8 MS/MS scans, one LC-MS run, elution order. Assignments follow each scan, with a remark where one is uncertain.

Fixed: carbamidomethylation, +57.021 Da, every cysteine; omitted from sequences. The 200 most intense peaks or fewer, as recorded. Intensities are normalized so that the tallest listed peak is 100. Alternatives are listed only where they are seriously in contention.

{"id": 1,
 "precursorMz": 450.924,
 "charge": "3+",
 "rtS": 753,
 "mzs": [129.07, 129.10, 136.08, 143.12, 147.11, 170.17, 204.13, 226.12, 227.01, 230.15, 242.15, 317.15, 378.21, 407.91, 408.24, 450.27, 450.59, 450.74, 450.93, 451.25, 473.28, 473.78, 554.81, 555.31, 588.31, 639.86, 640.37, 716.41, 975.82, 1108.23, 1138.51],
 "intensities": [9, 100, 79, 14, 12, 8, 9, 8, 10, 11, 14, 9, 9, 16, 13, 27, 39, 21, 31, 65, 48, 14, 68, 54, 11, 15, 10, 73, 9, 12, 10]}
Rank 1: AGLYTKPQTSRK isolated at M+1 (confidence 99%)
Ion assignments: 129.10: y1-H2O; 136.08: Imm-Y; 716.41: y6; 554.81: y9^2; 555.31: y9^2 13C; 473.28: y8^2; 450.59: p^3; 450.93: p^3 13C; 407.91: y10^3; 639.86: y11^2; 242.15: b3; 473.78: y8^2 13C; 408.24: y10^3 13C; 147.11: y1; 230.15: int(TK); 640.37: y11^2 13C; 129.07: b2; 317.15: int(QTS); 226.12: int(PQ)

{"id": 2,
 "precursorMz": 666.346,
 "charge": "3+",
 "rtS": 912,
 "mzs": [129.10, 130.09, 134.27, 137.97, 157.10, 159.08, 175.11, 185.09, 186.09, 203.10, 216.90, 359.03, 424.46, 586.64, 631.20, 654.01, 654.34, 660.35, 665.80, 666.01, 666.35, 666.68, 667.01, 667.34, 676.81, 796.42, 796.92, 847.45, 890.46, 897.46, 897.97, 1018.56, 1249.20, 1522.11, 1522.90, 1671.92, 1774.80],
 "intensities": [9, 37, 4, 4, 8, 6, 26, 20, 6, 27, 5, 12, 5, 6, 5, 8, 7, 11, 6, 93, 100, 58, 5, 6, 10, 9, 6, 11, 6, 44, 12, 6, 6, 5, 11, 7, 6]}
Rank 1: TTTTSTTGQVKEETVREK isolated at M+1 (confidence 60%)
Ion assignments: 666.01: p^3; 897.46: y16^2; 130.09: y1-NH3; 203.10: b2; 175.11: a2; 185.09: b2-H2O; 897.97: y16^2 13C; 660.35: p-NH3^3; 796.42: y14^2; 129.10: y1-H2O; 1018.56: y8; 186.09: int(GQ); 890.46: y7; 796.92: y14^2 13C; 159.08: int(TG)

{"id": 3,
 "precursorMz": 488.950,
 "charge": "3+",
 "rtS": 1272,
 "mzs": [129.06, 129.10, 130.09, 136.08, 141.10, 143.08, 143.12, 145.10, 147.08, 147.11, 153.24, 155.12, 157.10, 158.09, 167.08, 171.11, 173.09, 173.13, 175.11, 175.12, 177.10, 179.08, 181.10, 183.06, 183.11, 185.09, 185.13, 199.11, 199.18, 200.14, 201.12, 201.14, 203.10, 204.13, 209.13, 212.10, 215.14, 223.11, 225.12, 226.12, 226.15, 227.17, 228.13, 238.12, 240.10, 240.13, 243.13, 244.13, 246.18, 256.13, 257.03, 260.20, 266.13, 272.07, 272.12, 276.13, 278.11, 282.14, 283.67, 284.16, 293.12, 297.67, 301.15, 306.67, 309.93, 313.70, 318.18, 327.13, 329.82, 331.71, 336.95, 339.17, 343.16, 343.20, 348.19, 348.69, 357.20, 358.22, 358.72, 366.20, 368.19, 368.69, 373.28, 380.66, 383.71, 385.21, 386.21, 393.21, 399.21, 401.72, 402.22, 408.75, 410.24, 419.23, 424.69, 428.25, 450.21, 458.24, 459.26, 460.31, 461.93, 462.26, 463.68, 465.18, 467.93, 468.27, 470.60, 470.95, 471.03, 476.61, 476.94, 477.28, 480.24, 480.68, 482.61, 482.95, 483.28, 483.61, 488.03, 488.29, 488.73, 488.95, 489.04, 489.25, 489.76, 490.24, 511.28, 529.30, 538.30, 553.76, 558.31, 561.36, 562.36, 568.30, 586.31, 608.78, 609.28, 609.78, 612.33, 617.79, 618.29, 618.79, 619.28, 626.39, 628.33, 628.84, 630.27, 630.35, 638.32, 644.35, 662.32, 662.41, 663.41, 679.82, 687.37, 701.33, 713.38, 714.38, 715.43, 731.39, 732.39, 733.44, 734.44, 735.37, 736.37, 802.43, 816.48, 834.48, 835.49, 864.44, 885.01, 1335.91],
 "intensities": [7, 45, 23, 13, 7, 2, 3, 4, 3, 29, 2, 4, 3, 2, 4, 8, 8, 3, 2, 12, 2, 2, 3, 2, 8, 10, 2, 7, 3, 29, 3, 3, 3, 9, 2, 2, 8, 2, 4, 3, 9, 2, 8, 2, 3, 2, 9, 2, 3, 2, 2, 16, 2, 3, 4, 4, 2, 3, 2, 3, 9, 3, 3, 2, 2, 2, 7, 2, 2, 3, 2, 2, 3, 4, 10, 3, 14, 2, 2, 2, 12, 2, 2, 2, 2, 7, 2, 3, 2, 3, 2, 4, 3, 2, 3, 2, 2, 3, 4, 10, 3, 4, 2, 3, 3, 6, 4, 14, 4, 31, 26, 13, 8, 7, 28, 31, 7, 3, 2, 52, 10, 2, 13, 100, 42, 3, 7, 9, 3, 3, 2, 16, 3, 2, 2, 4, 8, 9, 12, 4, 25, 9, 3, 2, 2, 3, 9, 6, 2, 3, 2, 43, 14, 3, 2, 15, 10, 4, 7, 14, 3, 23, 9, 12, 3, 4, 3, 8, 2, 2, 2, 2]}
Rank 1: KPTTTTTATTSILK isolated at M+1 (confidence 99%)
Ion assignments: 129.10: y1-H2O; 662.41: y6; 482.95: p-H2O^3 13C; 147.11: y1; 482.61: p-H2O^3; 130.09: y1-NH3; 733.44: y7; 260.20: y2; 561.36: y5; 731.39: b7; 357.20: b7-H2O^2; 663.41: y6 13C; 612.33: b6-H2O; 713.38: b7-H2O; 460.31: y4; 529.30: b5; 226.15: b2; 834.48: y8; 715.43: y7-H2O; 511.28: b5-H2O; 468.27: y9^2; 630.35: b6; 459.26: y9-H2O^2; 802.43: b8; 408.75: y8-H2O^2; 714.38: b7-H2O 13C; 410.24: b4-H2O; 401.72: b8^2; 732.39: b7 13C; 331.71: y6^2; 816.48: y8-H2O; 835.49: y8 13C; 402.22: b8^2 13C; 358.22: y7-H2O^2; 373.28: y3; 428.25: b4; 306.67: b6-H2O^2; 209.13: b2-NH3; 366.20: b7^2; 358.72: y7-NH3^2

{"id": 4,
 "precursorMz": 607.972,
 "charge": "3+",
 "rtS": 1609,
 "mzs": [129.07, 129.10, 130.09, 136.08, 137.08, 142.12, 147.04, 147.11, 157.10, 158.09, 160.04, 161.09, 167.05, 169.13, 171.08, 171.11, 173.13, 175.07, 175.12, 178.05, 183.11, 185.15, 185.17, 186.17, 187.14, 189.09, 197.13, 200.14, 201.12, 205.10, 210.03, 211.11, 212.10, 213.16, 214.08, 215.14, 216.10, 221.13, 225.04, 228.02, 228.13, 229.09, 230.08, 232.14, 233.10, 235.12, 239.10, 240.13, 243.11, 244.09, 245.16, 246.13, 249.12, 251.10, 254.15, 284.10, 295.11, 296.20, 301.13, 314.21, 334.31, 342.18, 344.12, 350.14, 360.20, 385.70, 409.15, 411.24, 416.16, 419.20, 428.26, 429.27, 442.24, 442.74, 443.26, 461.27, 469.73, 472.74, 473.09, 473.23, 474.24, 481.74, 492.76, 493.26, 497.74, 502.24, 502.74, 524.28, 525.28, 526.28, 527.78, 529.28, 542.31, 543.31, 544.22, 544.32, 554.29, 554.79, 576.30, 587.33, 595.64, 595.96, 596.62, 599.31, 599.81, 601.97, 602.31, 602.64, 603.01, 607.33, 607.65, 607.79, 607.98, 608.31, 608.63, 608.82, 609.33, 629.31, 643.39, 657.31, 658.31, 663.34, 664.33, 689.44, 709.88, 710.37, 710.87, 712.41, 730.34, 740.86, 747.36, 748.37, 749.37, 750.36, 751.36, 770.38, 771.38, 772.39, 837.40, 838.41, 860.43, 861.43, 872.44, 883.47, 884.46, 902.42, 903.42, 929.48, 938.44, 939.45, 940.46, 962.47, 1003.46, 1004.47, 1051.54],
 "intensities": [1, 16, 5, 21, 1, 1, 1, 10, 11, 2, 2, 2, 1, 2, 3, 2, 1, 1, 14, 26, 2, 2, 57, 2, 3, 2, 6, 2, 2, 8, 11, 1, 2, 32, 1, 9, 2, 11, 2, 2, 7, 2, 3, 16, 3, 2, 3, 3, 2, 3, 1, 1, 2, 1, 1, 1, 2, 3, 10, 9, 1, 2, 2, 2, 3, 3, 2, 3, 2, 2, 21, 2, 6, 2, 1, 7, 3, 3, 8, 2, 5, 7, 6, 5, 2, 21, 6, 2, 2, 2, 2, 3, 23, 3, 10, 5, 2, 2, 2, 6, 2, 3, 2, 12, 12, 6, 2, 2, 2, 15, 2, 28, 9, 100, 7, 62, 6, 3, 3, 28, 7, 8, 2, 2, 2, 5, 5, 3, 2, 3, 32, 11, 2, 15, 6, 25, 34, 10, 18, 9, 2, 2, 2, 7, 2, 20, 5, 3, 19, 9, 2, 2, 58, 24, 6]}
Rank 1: YHDQLIITSSSDNTVK isolated at M+1 (confidence 99%)
Ion assignments: 771.38: b6 13C; 657.31: b5; 770.38: b6; 136.08: Imm-Y; 938.44: y9; 837.40: y8; 129.10: y1-H2O; 750.36: y7; 772.39: b6 13C2; 301.13: b2; 147.11: y1; 544.22: b4; 663.34: y6; 883.47: b7; 658.31: b5 13C; 461.27: y4; 492.76: b8^2; 442.24: b7^2; 601.97: p-NH3^3; 1051.54: y10; 751.36: y7 13C; 130.09: y1-NH3; 493.26: b8^2 13C; 629.31: a5; 385.70: b6^2; 469.73: y9^2; 527.78: b9-NH3^2; 419.20: y8^2; 526.28: y10^2; 442.74: b7^2 13C; 416.16: b3; 576.30: y5; 664.33: y6 13C; 602.31: p-NH3^3 13C; 443.26: y4-H2O; 137.08: Imm-Y 13C

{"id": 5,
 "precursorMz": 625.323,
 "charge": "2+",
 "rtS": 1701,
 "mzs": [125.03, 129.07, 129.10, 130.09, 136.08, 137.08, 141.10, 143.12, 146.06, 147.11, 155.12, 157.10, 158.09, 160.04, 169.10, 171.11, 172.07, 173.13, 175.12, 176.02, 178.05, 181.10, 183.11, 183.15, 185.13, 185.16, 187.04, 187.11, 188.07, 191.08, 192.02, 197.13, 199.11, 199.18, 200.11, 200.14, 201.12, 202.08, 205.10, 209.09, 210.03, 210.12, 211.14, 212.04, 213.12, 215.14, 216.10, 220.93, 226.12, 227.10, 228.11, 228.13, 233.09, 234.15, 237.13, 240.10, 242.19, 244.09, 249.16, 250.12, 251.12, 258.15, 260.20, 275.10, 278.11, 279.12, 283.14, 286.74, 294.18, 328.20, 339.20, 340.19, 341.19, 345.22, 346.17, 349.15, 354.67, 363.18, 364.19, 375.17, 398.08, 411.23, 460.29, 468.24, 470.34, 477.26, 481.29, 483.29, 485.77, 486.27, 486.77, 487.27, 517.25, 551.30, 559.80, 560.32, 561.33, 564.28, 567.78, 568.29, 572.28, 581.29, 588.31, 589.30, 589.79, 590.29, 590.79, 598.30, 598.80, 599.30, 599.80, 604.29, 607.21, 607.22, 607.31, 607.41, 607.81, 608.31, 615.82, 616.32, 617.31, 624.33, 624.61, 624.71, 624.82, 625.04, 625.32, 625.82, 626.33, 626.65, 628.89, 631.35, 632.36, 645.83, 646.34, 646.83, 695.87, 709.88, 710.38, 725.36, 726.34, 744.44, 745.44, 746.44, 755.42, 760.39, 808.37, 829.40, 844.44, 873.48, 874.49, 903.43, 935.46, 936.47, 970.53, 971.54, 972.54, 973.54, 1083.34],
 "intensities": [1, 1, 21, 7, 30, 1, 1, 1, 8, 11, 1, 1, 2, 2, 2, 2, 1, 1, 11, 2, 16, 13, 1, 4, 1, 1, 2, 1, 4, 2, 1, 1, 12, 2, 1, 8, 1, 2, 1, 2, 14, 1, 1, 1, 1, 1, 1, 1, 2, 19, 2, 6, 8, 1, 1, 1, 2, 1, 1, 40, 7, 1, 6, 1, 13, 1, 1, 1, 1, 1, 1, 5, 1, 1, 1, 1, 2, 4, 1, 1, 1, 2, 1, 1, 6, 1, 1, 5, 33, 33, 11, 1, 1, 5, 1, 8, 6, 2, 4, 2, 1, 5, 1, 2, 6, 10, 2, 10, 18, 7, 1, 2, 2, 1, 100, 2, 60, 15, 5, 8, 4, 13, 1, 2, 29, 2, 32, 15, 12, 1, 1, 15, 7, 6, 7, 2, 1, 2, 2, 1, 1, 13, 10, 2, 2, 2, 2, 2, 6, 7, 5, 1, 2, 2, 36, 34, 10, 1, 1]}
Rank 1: NYPEIASQVAR isolated at M+2 (confidence 99%)
Ion assignments: 250.12: a2; 970.53: y9; 971.54: y9 13C; 486.27: y9^2 13C; 485.77: y9^2; 136.08: Imm-Y; 631.35: y6; 278.11: b2; 744.44: y7; 624.33: p^2; 175.12: y1; 486.77: y9^2 13C2; 972.54: y9 13C2; 745.44: y7 13C; 560.32: y5; 251.12: a2 13C; 632.36: y6 13C; 873.48: y8; 561.33: y5 13C; 874.49: y8 13C; 340.19: int(PEI); 411.23: int(PEIA); 158.09: y1-NH3; 746.44: y7 13C2; 973.54: y9 13C3; 375.17: b3; 477.26: y9-NH3^2; 279.12: b2 13C; 137.08: Imm-Y 13C; 328.20: y3-NH3; 487.27: y9^2 13C3; 345.22: y3

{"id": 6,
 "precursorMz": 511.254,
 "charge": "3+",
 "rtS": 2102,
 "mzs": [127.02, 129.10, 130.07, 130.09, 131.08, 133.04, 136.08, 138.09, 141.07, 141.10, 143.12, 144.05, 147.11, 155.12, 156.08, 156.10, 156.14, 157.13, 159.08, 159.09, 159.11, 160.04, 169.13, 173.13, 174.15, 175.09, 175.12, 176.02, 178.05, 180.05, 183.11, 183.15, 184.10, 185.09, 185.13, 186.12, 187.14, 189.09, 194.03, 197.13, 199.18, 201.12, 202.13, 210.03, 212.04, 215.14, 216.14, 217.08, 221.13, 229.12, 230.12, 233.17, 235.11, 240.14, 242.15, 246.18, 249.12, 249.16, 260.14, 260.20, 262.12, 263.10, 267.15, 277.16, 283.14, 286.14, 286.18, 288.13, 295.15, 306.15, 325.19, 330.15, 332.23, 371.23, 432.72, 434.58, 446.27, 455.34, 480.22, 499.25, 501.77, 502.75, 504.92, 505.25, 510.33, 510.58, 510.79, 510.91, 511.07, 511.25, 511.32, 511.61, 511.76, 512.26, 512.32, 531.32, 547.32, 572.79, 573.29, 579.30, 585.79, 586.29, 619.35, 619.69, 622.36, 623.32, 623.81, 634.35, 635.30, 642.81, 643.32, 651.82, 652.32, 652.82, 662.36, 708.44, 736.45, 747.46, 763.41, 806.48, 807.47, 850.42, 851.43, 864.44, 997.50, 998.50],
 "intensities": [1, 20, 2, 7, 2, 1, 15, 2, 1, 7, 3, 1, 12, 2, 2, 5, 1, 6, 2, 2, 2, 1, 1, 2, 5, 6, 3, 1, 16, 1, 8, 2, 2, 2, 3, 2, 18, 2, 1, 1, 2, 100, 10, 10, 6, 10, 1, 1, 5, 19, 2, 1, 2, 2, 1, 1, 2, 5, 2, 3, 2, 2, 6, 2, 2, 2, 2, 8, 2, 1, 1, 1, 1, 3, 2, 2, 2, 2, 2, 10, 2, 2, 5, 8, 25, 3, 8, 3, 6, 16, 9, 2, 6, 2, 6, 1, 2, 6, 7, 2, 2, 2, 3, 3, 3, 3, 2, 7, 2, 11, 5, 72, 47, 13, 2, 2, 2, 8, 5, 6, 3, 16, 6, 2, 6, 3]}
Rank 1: DLGTFFSESTNGKK isolated at M+1 (confidence 99%)
Ion assignments: 201.12: a2; 651.82: y12^2; 652.32: y12^2 13C; 129.10: y1-H2O; 229.12: b2; 850.42: y8; 652.82: y12^2 13C2; 147.11: y1; 642.81: y12-H2O^2; 499.25: y9^2; 202.13: a2 13C; 288.13: int(GTF-H2O); 505.25: p-NH3^3; 634.35: y6; 130.09: y1-NH3; 573.29: y10^2 13C; 851.43: y8 13C; 572.79: y10^2; 997.50: y9; 221.13: int(TF-CO); 763.41: y7; 504.92: p-H2O^3; 623.32: y11^2; 998.50: y9 13C; 235.11: int(FS); 446.27: y4; 159.08: int(GT); 186.12: int(GK); 286.14: b3; 189.09: int(ST); 230.12: b2 13C; 249.12: int(TF); 547.32: y5; 131.08: int(GT-CO); 332.23: y3; 306.15: int(GTF); 217.08: int(SE); 141.07: int(GT-H2O)

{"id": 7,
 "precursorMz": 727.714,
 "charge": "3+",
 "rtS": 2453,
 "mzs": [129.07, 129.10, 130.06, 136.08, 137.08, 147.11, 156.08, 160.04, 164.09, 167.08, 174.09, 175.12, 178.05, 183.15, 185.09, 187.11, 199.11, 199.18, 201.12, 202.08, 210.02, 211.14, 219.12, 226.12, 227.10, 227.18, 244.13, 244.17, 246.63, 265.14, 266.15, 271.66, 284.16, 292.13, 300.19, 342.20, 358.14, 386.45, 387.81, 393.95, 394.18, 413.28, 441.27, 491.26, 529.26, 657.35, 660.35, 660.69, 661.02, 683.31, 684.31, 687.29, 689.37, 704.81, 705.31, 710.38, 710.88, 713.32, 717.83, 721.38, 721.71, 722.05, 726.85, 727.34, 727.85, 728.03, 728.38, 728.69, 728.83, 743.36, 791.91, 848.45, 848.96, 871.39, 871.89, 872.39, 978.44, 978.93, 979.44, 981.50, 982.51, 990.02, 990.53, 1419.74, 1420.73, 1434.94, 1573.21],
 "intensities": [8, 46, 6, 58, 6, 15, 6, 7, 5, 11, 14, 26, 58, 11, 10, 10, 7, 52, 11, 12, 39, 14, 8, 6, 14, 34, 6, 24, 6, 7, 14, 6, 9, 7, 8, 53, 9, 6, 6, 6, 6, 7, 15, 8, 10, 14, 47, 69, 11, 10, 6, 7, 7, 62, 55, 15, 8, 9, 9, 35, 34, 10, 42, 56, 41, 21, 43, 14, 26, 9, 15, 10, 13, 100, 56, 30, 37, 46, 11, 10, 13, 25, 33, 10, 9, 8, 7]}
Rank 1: NSPSVLYPIINTNEFDKTK isolated at M+1 (confidence 70%)
Ion assignments: 660.69: y17^3 13C; 136.08: Imm-Y; 660.35: y17^3; 129.10: y1-H2O; 721.38: p-H2O^3; 721.71: p-H2O^3 13C; 990.53: y17^2 13C; 990.02: y17^2; 791.91: y13^2; 710.38: y12^2; 147.11: y1; 174.09: a2; 848.96: y14^2 13C; 202.08: b2; 661.02: y17^3 13C2; 981.50: y17-NH3^2; 1419.74: y12; 848.45: y14^2; 722.05: p-H2O^3 13C2; 743.36: b7-H2O; 1420.73: y12 13C; 689.37: y18^3; 137.08: Imm-Y 13C

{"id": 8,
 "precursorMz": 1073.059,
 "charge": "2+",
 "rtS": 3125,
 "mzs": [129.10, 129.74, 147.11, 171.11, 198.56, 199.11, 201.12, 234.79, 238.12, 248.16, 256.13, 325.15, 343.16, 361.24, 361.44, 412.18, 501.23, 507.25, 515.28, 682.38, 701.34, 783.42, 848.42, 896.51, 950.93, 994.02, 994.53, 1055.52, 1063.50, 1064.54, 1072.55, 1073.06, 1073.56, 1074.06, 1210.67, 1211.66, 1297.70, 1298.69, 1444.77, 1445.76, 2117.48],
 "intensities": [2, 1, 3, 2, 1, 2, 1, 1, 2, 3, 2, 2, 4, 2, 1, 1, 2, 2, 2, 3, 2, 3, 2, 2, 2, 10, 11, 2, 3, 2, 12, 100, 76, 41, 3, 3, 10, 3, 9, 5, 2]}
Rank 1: SAPTGSSLFSGGSLLTSSFLTK (confidence 99%)
Ion assignments: 1073.06: p^2; 1073.56: p^2 13C; 1074.06: p^2 13C2; 994.53: y20^2 13C; 994.02: y20^2; 1297.70: y13; 1444.77: y14; 1445.76: y14 13C; 343.16: int(PTGS); 248.16: y2; 147.11: y1; 783.42: y7; 1210.67: y12; 682.38: y6; 848.42: b9; 361.24: y3; 256.13: b3; 129.10: y1-H2O; 701.34: b8; 171.11: int(PT-CO); 501.23: b6; 1064.54: p-NH3^2; 199.11: int(PT); 238.12: b3-H2O; 896.51: y8; 201.12: int(SL)

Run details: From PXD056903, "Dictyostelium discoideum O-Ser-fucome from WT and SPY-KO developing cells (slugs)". The sample is from Dictyostelium discoideum. Experimental condition: strain: AX3; genotype: wild type; treatment: immunoprecipitation with anti-O-Ser-fucose antibody; extract: anti-FOS immunoprecipitate. The protease here was trypsin. Fragmentation by HCD; spectra measured on Q Exactive Plus.